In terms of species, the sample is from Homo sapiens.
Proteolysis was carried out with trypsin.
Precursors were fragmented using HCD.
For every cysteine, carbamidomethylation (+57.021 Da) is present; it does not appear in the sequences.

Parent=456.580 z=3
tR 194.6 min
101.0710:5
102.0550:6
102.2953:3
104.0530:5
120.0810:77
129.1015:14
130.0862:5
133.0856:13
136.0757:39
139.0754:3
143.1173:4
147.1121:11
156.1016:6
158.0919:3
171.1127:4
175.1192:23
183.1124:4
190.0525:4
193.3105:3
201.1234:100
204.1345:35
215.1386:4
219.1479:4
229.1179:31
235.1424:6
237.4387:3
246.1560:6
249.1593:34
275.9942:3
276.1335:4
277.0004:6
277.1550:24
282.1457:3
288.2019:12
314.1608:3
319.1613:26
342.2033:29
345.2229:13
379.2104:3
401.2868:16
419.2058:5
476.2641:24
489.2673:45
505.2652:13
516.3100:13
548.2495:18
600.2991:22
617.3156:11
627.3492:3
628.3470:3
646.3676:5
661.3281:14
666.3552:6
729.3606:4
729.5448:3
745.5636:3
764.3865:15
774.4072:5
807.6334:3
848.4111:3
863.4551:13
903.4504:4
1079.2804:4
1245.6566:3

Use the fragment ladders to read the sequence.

From precursor m/z 456.580 and charge 3+, the neutral mass comes to 1366.718 Da.

y series (read from the C-terminus; start 19.018, water plus a proton):
y1 147.1121: +128.0943 = K
y2 204.1345: +57.0224 = G
y3 319.1613: +115.0268 = D
y5 489.2673: +170.1060 = a gap that fits A + V, or G + L/I (order open)
y6 617.3156: +128.0483 = Q
y7 764.3865: +147.0709 = F
y8 863.4551: +99.0686 = V
Step from the final y ion to the whole peptide (MH+): 504.27 = a stretch that the mass alone does not identify

b series from the N-terminal end, starting value H+ (1.007):
b2 229.1179: +228.1106 = a gap that fits D + L/I, or E + V, or M + P (order open)
b3 342.2033: +113.0854 = L/I
b4 505.2652: +163.0619 = Y

These singly charged ions give only part of the sequence: [228.1106 Da]LYVFQ[170.1060 Da]DGK. Any L could be I.

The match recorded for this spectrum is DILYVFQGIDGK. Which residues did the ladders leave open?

DI accounts for the 228.1106 gap (calc. 228.111).
GI accounts for the 170.1060 gap (calc. 170.106).
Its calculated mass is 1366.713 Da, and the precursor gives 1366.718.

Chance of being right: 99%
Identified fragments: {"147.11": "y1", "204.13": "y2", "319.16": "y3", "489.27": "y5", "617.32": "y6", "764.39": "y7", "863.46": "y8", "229.12": "b2", "342.20": "b3", "505.27": "b4", "129.10": "y1-H2O", "130.09": "y1-NH3", "600.30": "y6-NH3", "201.12": "a2", "143.12": "GI-CO internal", "171.11": "GI internal", "249.16": "LY-CO internal", "276.13": "FQ internal", "277.16": "LY internal", "101.07": "immonium Q", "120.08": "immonium F", "136.08": "immonium Y"}